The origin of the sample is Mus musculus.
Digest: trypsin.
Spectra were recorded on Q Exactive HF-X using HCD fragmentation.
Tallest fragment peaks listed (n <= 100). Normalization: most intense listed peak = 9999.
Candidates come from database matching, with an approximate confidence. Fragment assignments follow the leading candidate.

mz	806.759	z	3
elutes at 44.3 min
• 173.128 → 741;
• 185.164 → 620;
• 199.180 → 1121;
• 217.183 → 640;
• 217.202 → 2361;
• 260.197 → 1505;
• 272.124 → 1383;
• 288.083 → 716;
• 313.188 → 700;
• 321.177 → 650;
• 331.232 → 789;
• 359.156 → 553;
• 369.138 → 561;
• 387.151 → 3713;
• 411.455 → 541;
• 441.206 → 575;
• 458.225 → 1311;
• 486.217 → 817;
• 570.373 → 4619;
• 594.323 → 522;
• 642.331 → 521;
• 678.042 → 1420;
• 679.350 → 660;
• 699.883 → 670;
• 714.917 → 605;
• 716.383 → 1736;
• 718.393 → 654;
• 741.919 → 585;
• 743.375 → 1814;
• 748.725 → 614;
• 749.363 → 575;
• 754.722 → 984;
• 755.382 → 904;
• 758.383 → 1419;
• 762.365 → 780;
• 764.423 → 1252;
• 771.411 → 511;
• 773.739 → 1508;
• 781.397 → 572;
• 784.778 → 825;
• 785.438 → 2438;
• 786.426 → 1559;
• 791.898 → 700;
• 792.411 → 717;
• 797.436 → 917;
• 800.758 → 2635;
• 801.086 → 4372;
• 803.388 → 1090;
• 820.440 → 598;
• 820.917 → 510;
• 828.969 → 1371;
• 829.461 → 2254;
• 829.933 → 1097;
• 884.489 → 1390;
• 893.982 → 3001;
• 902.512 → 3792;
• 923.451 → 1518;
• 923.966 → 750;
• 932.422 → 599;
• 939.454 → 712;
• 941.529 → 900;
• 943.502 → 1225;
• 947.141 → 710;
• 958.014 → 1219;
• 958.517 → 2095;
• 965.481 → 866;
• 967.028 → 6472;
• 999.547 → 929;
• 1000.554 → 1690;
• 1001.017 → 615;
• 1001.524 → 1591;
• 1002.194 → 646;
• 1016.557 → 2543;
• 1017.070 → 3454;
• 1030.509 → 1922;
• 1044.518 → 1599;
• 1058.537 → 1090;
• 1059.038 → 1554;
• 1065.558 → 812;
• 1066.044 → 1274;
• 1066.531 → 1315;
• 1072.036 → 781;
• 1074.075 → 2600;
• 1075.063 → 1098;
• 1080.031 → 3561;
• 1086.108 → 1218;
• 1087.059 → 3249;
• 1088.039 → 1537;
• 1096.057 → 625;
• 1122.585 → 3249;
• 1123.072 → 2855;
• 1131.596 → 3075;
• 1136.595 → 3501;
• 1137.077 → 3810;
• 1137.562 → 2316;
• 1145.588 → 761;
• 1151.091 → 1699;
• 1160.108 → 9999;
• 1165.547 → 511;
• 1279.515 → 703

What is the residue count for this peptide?
22 amino acid residues.

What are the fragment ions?
260.20 (y2), 331.23 (y3), 570.37 (y10++), 714.92 (y13++), 828.97 (y15++), 902.51 (y16++), 967.03 (y17++), 1016.56 (y18++), 1074.08 (y19++), 716.38 (y19+++), 1131.60 (y20++), 1160.11 (y21++), 773.74 (y21+++), 272.12 (b3), 387.15 (b4), 486.22 (b5), 1279.52 (b12), 939.45 (b17++), 1044.52 (b19++), 1080.03 (b20++), 1136.60 (b21++), 893.98 (y16-NH3++), 958.01 (y17-H2O++), 958.52 (y17-NH3++), 1065.56 (y19-NH3++), 1122.59 (y20-H2O++), 1123.07 (y20-NH3++), 1151.09 (y21-H2O++), 369.14 (b4-H2O), 359.16 (a4), 458.23 (a5), 800.76 (p-H2O+++), 801.09 (p-NH3+++), 288.08 (int. GDD)

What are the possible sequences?
* VGDDVEFEVSSDRRTGKPIAIK - 0.99